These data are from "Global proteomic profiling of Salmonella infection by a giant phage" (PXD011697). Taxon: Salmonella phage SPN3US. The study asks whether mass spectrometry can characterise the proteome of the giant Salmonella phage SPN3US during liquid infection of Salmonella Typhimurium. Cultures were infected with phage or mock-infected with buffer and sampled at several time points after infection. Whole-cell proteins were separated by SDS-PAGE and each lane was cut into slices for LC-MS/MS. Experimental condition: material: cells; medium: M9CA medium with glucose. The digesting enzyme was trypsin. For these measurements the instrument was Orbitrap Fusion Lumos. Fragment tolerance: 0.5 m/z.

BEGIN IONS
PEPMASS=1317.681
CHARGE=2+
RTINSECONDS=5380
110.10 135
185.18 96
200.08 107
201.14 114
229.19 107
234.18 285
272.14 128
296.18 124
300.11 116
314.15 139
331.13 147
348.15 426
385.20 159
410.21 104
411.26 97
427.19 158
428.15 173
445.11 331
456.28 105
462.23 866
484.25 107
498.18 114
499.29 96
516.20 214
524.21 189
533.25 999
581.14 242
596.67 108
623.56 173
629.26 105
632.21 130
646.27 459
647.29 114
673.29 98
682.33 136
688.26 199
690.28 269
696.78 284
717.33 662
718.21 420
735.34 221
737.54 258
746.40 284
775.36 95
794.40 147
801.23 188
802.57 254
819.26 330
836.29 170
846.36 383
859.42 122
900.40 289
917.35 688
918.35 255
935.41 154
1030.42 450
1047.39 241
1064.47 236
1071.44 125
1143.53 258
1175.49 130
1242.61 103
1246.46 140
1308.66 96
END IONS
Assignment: QALNNGHTVEQAEVLLAEALANNSK (99%)
Calculated monoisotopic mass: 2633.3409 Da | Cleavages seen: 18 of 24 | Protein match: Uncharacterized protein (SPN3US_0038, G5DED1) | Location: 159-183 | Measured neutral mass: 2633.347 Da | Order not shown by the fragments: Q1-A2, L3-N4, N5-H7, Q11-A12, S24-K25
Explained peaks:
- 533.25: y5
- 462.23: y4
- 917.35: y9
- 717.33: y7
- 646.27: y6
- 1030.42: y10
- 348.15: y3
- 846.36: y8
- 819.26: b8-NH3
- 900.40: y9-NH3 or y17 2+
- 234.18: y2
- 696.78: b13 2+
- 1143.53: y11
- 581.14: b6-NH3
- 1064.47: b10
- 735.34: b7
- 516.20: y5-NH3
- 524.21: b5-NH3
- 836.29: b8
- 427.19: b4
- 935.41: b9
- 331.13: y3-NH3
- 1246.46: b12-NH3
- 110.10: imm H
- 632.21: b12 2+
- 1175.49: b11-NH3
- 296.18: b3-NH3
- 859.42: b16 2+
- 647.29: y6 iso1
- 200.08: b2
- 629.26: y6-NH3
- 410.21: b4-NH3
- 1242.61: y12
- 1308.66: p-H2O 2+